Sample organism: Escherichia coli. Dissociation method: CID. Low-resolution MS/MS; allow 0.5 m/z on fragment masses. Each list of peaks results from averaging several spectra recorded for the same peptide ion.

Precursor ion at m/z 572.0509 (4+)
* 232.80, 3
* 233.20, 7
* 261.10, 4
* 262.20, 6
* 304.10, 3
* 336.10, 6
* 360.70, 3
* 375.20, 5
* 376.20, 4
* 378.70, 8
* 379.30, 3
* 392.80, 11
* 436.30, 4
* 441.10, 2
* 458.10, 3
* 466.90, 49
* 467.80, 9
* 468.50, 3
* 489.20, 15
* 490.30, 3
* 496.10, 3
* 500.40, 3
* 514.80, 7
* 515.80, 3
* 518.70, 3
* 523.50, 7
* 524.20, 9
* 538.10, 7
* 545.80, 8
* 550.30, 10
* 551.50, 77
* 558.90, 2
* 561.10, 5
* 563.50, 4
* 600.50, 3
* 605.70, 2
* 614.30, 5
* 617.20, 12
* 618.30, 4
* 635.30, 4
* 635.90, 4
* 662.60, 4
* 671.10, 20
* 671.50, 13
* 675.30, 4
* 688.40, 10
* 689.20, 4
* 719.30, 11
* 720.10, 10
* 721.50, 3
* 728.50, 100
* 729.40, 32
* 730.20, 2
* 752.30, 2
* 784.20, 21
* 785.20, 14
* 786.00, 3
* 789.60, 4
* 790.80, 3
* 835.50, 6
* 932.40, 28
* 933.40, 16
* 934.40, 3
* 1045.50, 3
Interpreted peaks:
728.50 → y13^2
466.90 → y8^2
932.40 → y8
671.10 → y12^2
933.40 → y8 M+1
489.20 → y4
617.20 → y5
719.30 → y13-H2O^2
688.40 → y6
262.20 → y2
375.20 → y3
635.30 → y11^2
618.30 → y5 M+1
490.30 → y4 M+1
1045.50 → y9
Candidates: {"SGVRSVMIDASHLPFAQNISR": "99%"}
Chemical formula: C98H161N31O30S; Bond coverage: 10 of 20; Protein match: D-tagatose-1,6-bisphosphate aldolase subunit GatY (gatY, P0C8J6); Organism: Escherichia coli